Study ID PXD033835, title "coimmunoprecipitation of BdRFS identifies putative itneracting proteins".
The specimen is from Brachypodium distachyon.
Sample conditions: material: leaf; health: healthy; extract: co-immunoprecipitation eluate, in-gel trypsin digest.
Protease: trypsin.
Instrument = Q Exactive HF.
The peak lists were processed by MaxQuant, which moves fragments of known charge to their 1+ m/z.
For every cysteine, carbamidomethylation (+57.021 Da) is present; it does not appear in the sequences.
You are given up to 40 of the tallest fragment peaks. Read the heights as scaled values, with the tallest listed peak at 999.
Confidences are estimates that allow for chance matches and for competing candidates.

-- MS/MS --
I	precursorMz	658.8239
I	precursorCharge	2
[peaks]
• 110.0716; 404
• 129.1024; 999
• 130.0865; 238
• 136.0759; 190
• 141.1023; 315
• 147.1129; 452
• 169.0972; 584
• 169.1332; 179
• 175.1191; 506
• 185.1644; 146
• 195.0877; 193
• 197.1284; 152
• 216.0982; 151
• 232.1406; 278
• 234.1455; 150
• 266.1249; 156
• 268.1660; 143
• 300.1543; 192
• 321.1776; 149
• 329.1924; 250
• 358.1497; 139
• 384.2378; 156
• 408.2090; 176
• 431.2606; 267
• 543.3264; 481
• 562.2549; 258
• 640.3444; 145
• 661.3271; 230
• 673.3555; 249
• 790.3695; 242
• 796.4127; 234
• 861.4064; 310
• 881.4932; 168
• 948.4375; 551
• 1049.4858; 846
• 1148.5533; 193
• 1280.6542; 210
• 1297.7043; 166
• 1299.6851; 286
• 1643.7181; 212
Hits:
1) APVTSAEVSQDGR	0.99
Modifications: none; Formula: C53H89N17O22; Precursor mass error: -2.7 ppm; Share of listed intensity explained: 41%; Protein match: Serine-threonine kinase receptor-associated protein (LOC100845468, I1GXL3); Protein positions: 188-200; Organism: Brachypodium distachyon; Residues the ladder does not order: A1-P2, S9-D11
Assigned peaks:
175.1191,y1
232.1406,y2
562.2549,y5
661.3271,y6
790.3695,y7
861.4064,y8
948.4375,y9
1049.4858,y10
1148.5533,y11
169.0972,b2
268.1660,b3
141.1023,a2
300.1543,int AEV